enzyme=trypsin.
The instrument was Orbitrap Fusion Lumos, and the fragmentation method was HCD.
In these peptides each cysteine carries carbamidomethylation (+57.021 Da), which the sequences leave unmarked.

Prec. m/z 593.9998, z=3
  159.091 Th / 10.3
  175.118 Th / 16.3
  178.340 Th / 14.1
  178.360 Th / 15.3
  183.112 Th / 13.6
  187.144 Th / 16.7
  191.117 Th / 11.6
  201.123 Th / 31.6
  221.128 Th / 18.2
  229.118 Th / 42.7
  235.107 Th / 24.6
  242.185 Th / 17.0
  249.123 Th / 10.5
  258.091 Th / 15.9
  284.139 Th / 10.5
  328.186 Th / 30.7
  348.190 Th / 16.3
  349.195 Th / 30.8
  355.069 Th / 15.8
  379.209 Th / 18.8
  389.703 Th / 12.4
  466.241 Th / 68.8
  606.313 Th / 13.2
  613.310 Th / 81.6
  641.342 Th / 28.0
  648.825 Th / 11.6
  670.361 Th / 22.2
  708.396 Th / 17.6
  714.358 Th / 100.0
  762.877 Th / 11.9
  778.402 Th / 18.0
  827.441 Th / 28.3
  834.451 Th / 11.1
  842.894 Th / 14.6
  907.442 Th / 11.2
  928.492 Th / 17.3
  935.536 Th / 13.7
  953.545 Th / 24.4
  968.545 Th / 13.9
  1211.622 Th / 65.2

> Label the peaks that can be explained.
714.358 y6, 613.310 y5, 466.241 y4, 1211.622 y10, 229.118 b2, 201.123 a2, 328.186 b3, 827.441 y7, 235.107 internal FS, 953.545 b8, 670.361 y11^2, 379.209 y3, 221.128 internal TF-28, 928.492 y8, 242.185 internal LK, 175.118 y1, 935.536 b8-18, 606.313 y10^2, 249.123 internal TF, 284.139 internal PW, 159.091 Imm-W

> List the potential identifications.
1. LDVLKPWTLTFSFGR: 99%

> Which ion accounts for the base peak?
At m/z 714.358 the ion is y6, which denotes the last 6 residues (TFSFGR), charge 1+.